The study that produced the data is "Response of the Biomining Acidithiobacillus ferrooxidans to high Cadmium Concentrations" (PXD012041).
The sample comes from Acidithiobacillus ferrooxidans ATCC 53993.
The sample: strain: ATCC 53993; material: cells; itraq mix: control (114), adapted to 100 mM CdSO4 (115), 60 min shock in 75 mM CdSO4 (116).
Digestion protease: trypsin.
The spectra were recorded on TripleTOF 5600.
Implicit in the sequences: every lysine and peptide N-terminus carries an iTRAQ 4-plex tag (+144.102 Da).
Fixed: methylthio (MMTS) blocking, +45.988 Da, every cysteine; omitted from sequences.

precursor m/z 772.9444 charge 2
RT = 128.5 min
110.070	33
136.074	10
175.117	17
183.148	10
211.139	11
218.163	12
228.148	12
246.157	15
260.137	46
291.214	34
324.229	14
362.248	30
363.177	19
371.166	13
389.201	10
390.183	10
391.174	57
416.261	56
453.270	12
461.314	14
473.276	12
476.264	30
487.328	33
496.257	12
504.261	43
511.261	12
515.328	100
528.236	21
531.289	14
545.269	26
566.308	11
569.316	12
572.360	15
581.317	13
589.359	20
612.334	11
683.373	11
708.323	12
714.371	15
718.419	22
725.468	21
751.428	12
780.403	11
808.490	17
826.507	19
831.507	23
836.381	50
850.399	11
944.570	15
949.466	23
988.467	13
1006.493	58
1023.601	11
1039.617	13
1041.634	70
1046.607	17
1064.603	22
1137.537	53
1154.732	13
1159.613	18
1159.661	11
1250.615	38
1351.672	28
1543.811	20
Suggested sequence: DMLPILEQVAK
Match confidence: confident
Elemental formula: C64[13C]6H121N15[15N]2O19S
Calculated mass: 1543.8887 Da
Precursor error: -9.4 ppm
Matched intensity: 34%
Cleavages seen: 8 of 10
From protein: Chaperonin GroEL (groEL, B5EN19)
Position in protein: 232-242
Organism: Acidithiobacillus ferrooxidans
Fragment ions:
- y8, 1041.634
- b2, 391.174
- y6(2+), 416.261
- b1, 260.137
- b3, 504.261
- y1, 291.214
- a3, 476.264
- y2, 362.248
- y6, 831.507
- y5, 718.419
- a2, 363.177
- y4-17, 572.360
- y3, 461.314
- int. LPI, 324.229
- y9, 1154.732
- int. PILE, 453.270
Likely also present: TLGVPITHTLMGLGAYPASDR [z=3] - y1 175.117, b4 515.328, y5 545.269, b6 725.468, y9 949.466, y10 1006.493, y11 1137.537, y12 1250.615, y13 1351.672